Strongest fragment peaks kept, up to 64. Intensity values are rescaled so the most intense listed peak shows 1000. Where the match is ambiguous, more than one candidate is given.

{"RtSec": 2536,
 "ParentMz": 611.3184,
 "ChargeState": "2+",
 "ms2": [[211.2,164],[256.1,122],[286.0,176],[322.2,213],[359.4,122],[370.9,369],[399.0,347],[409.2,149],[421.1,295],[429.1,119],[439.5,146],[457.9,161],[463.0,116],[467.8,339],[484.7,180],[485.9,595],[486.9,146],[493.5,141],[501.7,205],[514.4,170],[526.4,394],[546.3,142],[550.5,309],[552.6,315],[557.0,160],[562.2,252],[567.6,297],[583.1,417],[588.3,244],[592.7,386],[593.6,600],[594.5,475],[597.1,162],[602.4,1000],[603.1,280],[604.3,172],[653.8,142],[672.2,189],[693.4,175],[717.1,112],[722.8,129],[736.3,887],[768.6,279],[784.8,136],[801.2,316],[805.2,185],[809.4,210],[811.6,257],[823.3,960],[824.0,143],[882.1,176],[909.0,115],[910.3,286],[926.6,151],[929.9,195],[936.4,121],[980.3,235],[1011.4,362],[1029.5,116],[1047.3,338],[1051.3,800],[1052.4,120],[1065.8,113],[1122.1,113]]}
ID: VADLSWEVFR (prob. 99%)
PTMs: none
Chemical formula: C57H84N14O16
Theoretical neutral mass: 1220.6190 Da
Mass error: +2.7 ppm
Intensity explained: 40%
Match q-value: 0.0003
Stretches of unproven order: V1-A2
Ion assignments: [(322.2, "y2 +FR"), (421.1, "y3 +V"), (736.3, "y5 +WE"), (823.3, "y6 +S"), (936.4, "y7 +L"), (1051.3, "y8 +D"), (526.4, "y8 2+"), (286.0, "b3 +VAD"), (399.0, "b4 +L"), (485.9, "b5 +S"), (672.2, "b6 +W"), (801.2, "b7 +E"), (1047.3, "b9 +VF"), (602.4, "p-H2O 2+"), (486.9, "b5 13C"), (1052.4, "y8 13C")]

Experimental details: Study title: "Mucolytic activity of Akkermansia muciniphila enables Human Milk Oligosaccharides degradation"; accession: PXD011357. Sample origin: Akkermansia muciniphila ATCC BAA-835. Sample details: strain: Muc T (ATCC BAA-835); material: cells; genotype: wild type; medium: basal medium with 0.5% purified mucin; time: 15 h. The proteins had been digested by trypsin. Note that the data were acquired on LTQ Orbitrap with CID fragmentation. Fragment tolerance: 0.5 m/z.